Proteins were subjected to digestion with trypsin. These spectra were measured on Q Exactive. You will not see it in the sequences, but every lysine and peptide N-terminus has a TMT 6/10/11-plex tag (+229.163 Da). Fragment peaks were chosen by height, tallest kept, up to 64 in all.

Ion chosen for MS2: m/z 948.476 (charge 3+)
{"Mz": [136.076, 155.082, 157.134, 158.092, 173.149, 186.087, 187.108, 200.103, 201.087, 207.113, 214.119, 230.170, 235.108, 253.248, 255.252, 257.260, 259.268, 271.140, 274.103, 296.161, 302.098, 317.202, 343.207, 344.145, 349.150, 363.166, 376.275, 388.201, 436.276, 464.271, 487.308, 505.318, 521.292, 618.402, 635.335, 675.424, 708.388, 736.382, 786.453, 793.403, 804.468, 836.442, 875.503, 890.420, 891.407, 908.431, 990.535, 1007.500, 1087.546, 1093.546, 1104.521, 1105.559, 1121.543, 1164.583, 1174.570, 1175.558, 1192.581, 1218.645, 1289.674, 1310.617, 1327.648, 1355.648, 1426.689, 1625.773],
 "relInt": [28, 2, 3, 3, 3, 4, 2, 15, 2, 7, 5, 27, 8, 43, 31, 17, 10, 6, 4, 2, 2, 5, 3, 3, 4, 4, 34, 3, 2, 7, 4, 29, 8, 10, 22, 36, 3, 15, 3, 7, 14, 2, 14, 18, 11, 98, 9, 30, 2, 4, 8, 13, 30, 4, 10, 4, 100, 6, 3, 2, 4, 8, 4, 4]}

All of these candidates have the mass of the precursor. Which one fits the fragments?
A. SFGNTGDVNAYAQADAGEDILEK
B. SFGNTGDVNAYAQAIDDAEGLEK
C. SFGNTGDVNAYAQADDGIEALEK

Candidate B. Matched fragment ions of the b and y series: 18 for A, 23 for B and 18 for C.

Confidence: firm
Fragment assignments: {"imm Y": 136.076, "internal-NA-CO": 158.092, "internal-NA": 186.087, "internal-AQ": 200.103, "internal-AE": 201.087, "internal-AY-CO": 207.113, "internal-VN": 214.119, "intact tag": 230.170, "internal-AY": 235.108, "internal-AQA": 271.140, "internal-TGD": 274.103, "internal-DDA": 302.098, "b1": 317.202, "internal-IDD": 344.145, "internal-NAY": 349.150, "internal-YAQ": 363.166, "y1": 376.275, "a2": 436.276, "b2": 464.271, "y2-H2O": 487.308, "y2": 505.318, "b3": 521.292, "y3": 618.402, "b4": 635.335, "y4": 675.424, "a5": 708.388, "b5": 736.382, "y5-H2O": 786.453, "b6": 793.403, "y5": 804.468, "y6": 875.503, "b7-H2O": 890.420, "b7-NH3": 891.407, "b7": 908.431, "y7": 990.535, "b8": 1007.500, "y8-H2O": 1087.546, "a9": 1093.546, "b9-NH3": 1104.521, "y8": 1105.559, "b9": 1121.543, "a10": 1164.583, "b10-H2O": 1174.570, "b10-NH3": 1175.558, "b10": 1192.581, "y9": 1218.645, "y10": 1289.674, "a11": 1327.648, "b11": 1355.648, "b12": 1426.689, "b14": 1625.773}